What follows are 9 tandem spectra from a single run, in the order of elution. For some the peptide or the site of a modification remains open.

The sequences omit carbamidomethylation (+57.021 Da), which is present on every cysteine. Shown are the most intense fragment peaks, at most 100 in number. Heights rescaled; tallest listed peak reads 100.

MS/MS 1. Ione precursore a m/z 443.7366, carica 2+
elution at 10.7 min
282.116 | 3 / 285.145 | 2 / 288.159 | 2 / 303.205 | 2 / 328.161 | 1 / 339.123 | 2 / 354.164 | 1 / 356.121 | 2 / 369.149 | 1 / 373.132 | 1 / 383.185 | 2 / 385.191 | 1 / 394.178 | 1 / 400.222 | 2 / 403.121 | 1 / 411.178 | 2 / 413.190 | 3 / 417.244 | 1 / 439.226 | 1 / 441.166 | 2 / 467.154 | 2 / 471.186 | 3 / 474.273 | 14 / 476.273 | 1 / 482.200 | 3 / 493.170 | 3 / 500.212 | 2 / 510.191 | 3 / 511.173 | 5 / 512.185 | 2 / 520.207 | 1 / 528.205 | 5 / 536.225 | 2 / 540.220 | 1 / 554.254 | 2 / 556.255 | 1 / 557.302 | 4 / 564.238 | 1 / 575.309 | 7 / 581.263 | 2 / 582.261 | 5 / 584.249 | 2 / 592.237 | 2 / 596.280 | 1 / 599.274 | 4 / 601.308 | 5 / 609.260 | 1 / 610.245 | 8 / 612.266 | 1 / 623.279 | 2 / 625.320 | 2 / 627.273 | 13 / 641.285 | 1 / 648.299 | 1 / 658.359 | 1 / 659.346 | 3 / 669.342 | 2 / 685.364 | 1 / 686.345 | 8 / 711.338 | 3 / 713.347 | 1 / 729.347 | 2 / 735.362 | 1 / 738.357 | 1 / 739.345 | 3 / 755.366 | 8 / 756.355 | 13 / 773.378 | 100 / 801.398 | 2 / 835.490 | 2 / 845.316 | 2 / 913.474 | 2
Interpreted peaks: y6(2+) 288.16; y3 303.21; int. GNGV 328.16; y4-NH3 400.22; y4 417.24; y5 474.27; y6-H2O 557.30; y6 575.31; b7-H2O 623.28; b7 641.29; y7 658.36; y8-H2O 755.37; y8-NH3 756.36; y8 773.38
Top hit: IDT[Dehydrated]TGNGVK
Reliability: weak
Competing matches: ID[Dehydrated]TTGNGVK - very weak; IDTT[Dehydrated]GNGVK - very weak

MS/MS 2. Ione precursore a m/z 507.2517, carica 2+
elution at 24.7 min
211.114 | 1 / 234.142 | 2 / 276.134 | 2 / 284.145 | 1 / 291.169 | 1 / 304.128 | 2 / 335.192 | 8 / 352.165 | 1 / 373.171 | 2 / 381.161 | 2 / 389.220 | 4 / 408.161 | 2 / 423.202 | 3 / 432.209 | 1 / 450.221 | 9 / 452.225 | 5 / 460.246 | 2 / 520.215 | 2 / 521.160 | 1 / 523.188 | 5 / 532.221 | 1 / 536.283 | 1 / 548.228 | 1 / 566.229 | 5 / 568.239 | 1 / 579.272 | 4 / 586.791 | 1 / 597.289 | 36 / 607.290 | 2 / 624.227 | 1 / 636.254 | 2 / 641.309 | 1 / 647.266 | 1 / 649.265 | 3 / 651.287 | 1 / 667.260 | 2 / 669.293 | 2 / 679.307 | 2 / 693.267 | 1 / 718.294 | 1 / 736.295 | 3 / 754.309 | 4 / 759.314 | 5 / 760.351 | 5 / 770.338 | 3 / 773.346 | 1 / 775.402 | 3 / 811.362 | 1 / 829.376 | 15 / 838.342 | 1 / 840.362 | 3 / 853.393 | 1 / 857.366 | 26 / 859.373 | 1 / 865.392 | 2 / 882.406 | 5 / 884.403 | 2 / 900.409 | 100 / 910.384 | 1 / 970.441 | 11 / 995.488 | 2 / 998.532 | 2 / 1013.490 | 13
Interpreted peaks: y2 234.14; int. AS[Dehydrated]Y 304.13; y3 335.19; y4-H2O 432.21; y4 450.22; y5-H2O 579.27; y5 597.29; b6 679.31; y6 760.35; y7-H2O 811.36; y7 829.38; y8-H2O 882.41; y8 900.41; prec 1013.49
Top hit: LAS[Dehydrated]YFDTSK
Reliability: weak
Competing matches: IAS[Dehydrated]YFDTSK - weak

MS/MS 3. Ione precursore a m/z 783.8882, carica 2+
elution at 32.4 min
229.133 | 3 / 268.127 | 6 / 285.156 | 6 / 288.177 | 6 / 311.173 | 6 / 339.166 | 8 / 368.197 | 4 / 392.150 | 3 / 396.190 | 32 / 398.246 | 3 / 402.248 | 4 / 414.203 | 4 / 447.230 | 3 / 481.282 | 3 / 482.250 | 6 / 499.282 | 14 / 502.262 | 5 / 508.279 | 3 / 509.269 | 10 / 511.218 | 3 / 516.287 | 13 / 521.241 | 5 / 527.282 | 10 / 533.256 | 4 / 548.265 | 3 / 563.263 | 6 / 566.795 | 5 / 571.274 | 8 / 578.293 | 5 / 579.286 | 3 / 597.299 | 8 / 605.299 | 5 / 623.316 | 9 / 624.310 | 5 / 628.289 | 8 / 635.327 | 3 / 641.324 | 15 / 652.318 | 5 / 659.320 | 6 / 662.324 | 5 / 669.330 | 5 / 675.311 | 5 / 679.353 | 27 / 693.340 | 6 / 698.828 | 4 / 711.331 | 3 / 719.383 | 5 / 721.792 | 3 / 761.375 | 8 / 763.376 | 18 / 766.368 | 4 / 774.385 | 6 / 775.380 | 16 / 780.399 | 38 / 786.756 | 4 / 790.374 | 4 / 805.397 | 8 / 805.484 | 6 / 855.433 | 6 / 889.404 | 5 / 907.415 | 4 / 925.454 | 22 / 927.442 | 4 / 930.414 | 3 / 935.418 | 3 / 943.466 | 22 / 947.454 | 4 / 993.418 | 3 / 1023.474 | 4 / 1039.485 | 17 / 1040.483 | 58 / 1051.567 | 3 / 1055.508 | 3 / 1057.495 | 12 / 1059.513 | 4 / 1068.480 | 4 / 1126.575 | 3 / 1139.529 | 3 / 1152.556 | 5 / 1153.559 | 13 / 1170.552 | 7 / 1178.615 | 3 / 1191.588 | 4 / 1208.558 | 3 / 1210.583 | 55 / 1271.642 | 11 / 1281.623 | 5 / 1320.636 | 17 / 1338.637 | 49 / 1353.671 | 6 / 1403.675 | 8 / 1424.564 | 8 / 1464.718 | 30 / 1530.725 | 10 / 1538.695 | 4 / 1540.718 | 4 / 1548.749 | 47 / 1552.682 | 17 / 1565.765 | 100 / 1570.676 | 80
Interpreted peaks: b3-H2O 268.13; int. VGAG 285.16; b4-H2O 339.17; b5-H2O 396.19; y3 402.25; b5 414.20; b6-H2O 509.27; y4 516.29; b6 527.28; b7 624.31; y11(2+) 641.32; y5-NH3 662.32; y5 679.35; y6-NH3 763.38; prec-NH3(2+) 775.38; y6 780.40; y7-H2O 925.45; y7 943.47; y8 1040.48; y9 1153.56; y10 1210.58; y11 1281.62; y12-H2O 1320.64; y12 1338.64
Top hit: EVGAGLN[Ammonia-loss]YTYNNLR
Reliability: moderate
Competing matches: none close

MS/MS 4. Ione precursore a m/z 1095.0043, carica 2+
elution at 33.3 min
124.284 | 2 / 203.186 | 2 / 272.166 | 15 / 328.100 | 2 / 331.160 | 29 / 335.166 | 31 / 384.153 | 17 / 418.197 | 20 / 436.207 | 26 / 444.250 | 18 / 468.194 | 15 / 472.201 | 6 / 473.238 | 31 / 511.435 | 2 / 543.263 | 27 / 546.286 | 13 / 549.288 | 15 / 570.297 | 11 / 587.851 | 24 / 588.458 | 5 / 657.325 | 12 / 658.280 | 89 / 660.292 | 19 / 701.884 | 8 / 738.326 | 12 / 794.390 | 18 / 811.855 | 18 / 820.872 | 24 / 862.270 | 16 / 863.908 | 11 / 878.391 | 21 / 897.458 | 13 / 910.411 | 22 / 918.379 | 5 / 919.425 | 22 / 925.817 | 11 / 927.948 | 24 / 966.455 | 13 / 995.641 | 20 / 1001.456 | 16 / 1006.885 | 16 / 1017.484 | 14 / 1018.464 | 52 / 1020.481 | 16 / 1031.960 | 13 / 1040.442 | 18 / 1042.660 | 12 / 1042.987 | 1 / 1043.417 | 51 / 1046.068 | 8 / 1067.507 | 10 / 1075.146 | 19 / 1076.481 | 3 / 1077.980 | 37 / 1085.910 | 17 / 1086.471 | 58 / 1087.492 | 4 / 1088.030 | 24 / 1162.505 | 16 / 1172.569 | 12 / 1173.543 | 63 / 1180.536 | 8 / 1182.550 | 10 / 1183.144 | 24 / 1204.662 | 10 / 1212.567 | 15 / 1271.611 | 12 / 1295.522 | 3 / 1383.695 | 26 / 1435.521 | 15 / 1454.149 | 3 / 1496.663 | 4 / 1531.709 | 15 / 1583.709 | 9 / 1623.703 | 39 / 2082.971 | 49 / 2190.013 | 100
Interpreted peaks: int. TQT 331.16; b5-NH3 384.15; y4-H2O 418.20; y4 436.21; b7 543.26; y5 549.29; b8 658.28; y8 794.39; b10 918.38; prec-NH3(2+) 1086.47; b12-H2O 1162.51; b12 1180.54; y12 1271.61; b15 1496.66; y14 1531.71; b16 1583.71; b17-NH3 1623.70
Top hit: TGAGNAADPYVYNTTSGITQTS
Reliability: strong
Competing matches: none close

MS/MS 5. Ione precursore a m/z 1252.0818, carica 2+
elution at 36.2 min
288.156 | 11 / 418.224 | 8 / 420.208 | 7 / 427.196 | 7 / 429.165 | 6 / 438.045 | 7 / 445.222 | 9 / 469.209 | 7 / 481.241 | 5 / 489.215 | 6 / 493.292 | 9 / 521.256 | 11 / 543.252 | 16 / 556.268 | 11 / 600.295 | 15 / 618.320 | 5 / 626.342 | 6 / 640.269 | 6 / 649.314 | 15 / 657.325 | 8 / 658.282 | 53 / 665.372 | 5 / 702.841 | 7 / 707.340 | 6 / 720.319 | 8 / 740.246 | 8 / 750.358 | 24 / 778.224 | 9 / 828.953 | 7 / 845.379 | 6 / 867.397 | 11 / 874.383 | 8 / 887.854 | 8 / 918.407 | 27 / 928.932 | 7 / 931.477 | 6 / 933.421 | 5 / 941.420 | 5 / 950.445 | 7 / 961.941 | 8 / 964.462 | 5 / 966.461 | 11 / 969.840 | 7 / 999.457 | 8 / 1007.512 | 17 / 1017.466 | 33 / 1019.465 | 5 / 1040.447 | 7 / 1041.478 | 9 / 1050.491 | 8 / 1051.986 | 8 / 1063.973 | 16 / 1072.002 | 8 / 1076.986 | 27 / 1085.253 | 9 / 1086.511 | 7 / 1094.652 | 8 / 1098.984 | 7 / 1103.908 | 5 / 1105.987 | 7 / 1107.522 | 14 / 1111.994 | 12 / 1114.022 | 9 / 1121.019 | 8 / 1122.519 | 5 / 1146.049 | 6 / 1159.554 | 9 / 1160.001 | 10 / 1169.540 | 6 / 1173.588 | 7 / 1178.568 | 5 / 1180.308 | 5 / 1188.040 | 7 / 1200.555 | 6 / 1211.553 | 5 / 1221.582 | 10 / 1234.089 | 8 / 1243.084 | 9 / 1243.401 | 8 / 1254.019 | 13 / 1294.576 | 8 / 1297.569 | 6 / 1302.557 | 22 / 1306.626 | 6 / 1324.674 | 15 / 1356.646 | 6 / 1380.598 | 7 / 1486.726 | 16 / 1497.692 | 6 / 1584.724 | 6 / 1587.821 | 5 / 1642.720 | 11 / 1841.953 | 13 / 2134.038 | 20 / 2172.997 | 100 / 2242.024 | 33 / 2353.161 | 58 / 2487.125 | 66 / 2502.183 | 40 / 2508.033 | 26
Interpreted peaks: int. SSI 288.16; y4 420.21; y5 521.26; b7 543.25; b8-H2O 640.27; y6 649.31; b8 658.28; y7 750.36; b10 918.41; b11-H2O 999.46; y10 1007.51; b11 1017.47; prec-H2O(2+) 1243.08; b13 1294.58; y13-NH3 1306.63; y14 1486.73
Top hit: TGAGNAADPYVYNTTSGITQTSSIN
Reliability: strong
Competing matches: none close

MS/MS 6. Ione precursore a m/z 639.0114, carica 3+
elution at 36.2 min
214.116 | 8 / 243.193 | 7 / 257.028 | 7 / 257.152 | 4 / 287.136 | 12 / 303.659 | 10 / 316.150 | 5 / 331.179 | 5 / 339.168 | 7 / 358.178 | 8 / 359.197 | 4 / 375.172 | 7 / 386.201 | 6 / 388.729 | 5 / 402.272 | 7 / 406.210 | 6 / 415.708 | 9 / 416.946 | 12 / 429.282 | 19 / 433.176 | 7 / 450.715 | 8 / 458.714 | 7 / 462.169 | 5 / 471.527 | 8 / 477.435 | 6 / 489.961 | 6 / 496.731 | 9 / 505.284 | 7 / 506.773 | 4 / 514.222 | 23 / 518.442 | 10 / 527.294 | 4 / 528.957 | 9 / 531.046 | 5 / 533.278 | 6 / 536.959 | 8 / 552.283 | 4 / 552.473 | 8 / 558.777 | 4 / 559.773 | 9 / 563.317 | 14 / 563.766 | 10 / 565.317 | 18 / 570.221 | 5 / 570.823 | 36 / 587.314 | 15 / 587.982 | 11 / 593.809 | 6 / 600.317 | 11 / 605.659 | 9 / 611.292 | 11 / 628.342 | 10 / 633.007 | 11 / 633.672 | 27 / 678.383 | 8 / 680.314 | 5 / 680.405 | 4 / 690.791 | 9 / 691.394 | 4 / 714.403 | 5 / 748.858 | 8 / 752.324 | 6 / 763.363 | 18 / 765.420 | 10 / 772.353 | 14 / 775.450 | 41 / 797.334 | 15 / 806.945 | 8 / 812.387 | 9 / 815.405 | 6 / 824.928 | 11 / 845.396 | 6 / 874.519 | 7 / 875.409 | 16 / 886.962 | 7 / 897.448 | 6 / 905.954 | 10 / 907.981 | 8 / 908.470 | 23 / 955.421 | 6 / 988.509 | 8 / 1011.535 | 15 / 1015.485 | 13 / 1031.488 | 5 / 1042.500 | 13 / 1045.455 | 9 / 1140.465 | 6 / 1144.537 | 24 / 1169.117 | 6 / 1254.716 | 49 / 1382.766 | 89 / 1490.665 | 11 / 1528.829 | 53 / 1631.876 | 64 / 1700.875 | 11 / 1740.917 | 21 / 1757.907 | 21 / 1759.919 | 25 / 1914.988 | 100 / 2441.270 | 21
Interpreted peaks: -
Top hit: unidentified

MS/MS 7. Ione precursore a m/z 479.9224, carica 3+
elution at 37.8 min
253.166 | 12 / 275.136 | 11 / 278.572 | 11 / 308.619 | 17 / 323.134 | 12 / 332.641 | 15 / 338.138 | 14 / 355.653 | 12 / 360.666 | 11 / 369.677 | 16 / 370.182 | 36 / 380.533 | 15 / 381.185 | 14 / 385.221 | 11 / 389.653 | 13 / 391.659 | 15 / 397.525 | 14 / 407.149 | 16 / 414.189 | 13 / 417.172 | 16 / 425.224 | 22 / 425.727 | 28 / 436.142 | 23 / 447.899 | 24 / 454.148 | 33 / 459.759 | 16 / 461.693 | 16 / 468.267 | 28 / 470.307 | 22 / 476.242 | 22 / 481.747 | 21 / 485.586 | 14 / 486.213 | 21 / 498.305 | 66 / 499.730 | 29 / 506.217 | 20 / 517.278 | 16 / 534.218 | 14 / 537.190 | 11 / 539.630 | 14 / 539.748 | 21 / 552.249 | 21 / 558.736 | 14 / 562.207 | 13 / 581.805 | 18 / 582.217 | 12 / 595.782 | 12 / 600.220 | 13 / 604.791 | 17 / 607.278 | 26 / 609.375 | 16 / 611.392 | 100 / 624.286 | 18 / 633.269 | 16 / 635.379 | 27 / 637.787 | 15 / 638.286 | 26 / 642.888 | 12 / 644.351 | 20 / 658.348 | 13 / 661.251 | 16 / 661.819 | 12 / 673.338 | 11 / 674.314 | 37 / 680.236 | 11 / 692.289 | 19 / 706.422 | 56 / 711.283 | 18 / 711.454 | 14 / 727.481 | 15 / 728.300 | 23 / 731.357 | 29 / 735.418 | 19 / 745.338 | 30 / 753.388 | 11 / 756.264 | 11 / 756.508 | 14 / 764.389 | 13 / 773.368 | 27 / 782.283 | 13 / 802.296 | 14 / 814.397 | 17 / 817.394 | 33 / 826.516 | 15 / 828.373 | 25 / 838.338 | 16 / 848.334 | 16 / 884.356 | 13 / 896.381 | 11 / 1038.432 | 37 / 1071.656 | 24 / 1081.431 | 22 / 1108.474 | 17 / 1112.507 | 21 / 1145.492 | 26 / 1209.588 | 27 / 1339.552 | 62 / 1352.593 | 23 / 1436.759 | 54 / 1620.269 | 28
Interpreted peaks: b2-NH3 253.17; y6-H2O(2+) 355.65; b3 385.22; y7(2+) 414.19; b7(2+) 425.22; a4 470.31; y4 476.24; b4 498.31; b9(2+) 517.28; b10(2+) 581.81; b5 611.39; y6-NH3 711.28; y6 728.30
Top hit: LRDLIVDIAEEK + an aluminium ion in place of three protons (+23.958 Da) (site open)
Reliability: strong
Competing matches: none close

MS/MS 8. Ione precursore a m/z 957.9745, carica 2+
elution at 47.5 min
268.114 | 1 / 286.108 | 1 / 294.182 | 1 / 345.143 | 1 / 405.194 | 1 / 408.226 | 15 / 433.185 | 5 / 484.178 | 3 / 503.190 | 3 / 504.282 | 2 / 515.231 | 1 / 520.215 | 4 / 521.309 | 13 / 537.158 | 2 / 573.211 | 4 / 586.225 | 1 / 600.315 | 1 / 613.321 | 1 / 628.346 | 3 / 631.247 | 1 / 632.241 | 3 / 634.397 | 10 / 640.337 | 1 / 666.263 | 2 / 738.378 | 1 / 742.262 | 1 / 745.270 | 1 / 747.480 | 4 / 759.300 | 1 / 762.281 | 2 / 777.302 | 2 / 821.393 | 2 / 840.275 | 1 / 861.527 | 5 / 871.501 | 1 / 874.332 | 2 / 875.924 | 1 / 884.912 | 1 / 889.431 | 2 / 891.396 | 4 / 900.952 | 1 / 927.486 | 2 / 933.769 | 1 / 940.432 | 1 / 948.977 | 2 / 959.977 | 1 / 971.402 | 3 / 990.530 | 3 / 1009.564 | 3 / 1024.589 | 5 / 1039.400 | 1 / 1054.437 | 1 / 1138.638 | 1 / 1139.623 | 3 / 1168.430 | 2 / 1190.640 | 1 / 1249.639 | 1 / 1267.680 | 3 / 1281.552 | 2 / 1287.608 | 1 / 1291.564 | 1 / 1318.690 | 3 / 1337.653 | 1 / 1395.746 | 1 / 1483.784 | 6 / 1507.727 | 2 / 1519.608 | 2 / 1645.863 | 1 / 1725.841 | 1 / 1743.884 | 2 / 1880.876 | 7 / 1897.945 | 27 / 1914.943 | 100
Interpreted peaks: y2 294.18; int. SEQ 345.14; y3 408.23; b4 433.19; b5-NH3 503.19; y4-NH3 504.28; b5 520.22; y4 521.31; b6-H2O 631.25; b6-NH3 632.24; y5 634.40; y6 747.48; b7-H2O 759.30; y7 861.53; b8-NH3 874.33; y15(2+) 900.95; prec-H2O(2+) 948.98; y8 1024.59; b9 1054.44; y9 1138.64; b11 1281.55; y11 1395.75; b13 1507.73; y14-H2O 1725.84; y14 1743.88; prec 1914.94
Top hit: NGNFSEQNYNLLLNFK
Reliability: very strong
Competing matches: none close

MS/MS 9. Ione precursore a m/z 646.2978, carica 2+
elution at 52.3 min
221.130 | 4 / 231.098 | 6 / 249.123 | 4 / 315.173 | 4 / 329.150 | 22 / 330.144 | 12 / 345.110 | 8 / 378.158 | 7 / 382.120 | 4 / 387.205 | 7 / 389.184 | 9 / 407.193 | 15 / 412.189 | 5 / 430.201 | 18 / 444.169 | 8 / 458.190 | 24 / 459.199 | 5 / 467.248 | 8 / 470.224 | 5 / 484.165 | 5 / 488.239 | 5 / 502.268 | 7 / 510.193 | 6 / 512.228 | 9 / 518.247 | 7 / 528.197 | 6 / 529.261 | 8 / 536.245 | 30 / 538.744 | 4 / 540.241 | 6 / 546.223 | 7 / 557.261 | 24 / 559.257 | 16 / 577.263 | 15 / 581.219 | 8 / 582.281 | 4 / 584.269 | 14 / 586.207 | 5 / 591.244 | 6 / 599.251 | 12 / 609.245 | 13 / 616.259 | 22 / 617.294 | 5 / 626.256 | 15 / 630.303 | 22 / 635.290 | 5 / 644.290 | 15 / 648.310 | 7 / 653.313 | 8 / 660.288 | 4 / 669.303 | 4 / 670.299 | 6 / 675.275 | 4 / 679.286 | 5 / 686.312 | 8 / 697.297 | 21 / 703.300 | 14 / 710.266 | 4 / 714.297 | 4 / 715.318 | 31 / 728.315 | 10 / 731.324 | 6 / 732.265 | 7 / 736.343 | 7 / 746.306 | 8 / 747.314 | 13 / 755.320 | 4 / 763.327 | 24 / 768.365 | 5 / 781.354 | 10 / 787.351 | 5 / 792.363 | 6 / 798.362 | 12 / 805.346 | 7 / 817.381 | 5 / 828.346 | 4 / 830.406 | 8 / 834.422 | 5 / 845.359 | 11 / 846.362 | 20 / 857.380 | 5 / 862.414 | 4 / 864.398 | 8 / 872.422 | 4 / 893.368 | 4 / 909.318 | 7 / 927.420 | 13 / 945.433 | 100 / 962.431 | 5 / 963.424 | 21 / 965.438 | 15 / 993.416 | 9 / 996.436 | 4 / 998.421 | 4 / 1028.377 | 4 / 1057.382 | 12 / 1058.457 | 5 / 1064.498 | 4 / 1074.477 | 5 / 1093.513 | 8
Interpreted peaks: y2 329.15; int. SAFT 407.19; y3-H2O 412.19; y3 430.20; b4 444.17; int. DDNL 458.19; a5 529.26; b5 557.26; y4-H2O 559.26; y4 577.26; y5-H2O 630.30; b6 644.29; y5 648.31; b7 715.32; y7-H2O 830.41; b8-NH3 845.36; b9-H2O 945.43; b9 963.42
Top hit: VDDNLSAFTFY
Reliability: very strong
Competing matches: none close

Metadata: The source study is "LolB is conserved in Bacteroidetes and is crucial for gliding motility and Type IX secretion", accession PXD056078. Source species: Flavobacterium johnsoniae. Cleavage enzyme: trypsin. The instrument in this experiment was timsTOF Pro.